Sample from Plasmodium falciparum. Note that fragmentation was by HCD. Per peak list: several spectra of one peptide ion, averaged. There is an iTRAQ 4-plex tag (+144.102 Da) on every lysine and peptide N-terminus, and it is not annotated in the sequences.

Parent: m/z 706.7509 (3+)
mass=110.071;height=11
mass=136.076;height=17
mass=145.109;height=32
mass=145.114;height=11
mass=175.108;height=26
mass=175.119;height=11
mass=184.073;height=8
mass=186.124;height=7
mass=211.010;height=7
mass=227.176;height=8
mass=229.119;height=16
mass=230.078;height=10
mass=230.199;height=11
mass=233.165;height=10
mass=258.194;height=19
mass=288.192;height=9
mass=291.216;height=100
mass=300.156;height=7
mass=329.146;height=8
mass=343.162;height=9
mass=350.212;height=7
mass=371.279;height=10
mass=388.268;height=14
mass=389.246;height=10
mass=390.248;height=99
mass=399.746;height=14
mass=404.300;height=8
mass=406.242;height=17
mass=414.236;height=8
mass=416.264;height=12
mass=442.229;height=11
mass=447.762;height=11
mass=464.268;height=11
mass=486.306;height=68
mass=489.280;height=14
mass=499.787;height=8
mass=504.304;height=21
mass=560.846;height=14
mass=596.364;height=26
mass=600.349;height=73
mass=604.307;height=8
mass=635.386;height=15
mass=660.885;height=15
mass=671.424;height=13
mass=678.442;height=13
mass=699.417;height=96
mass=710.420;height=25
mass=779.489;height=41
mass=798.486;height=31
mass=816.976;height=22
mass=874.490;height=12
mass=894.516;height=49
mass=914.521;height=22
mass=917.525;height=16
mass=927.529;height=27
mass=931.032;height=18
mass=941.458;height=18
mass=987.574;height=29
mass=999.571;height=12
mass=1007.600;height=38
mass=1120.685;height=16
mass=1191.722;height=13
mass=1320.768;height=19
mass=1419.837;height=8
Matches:
1. LLDNVVEALLDTKDK | firm, 99%
Modified residues: only the fixed ones; Molecular formula: C86[13C]9H164N21[15N]3O29; Calculated mass: 2117.2309 Da; Share of listed intensity explained: 78%; Residues the ladder does not order: none
Ions assigned: intact tag at 145.109 | internal LL at 227.176 | internal LD at 229.119 | internal DN at 230.078 | a(1) at 230.199 | b(1) at 258.194 | y(1) at 291.216 | internal VEA at 300.156 | internal DNV at 329.146 | internal LDN at 343.162 | b(2) at 371.279 | y(4)²⁺ at 390.248 | y(2) at 406.242 | internal LDNV at 442.229 | y(5)²⁺ at 447.762 | b(3) at 486.306 | internal DTK at 489.280 | y(6)²⁺ at 504.304 | y(7)²⁺ at 560.846 | y(8)²⁺ at 596.364 | b(4) at 600.349 | internal DTKD at 604.307 | y(9)²⁺ at 660.885 | a(5) at 671.424 | y(3) at 678.442 | b(5) at 699.417 | y(10)²⁺ at 710.420 | y(4) at 779.489 | b(6) at 798.486 | y(12)²⁺ at 816.976 | y(13)²⁺ at 874.490 | y(5) at 894.516 | b(14)²⁺ at 914.521 | b(7) at 927.529 | y(14)²⁺ at 931.032 | y(6) at 1007.600 | y(7) at 1120.685 | y(8) at 1191.722 | y(9) at 1320.768 | y(10) at 1419.837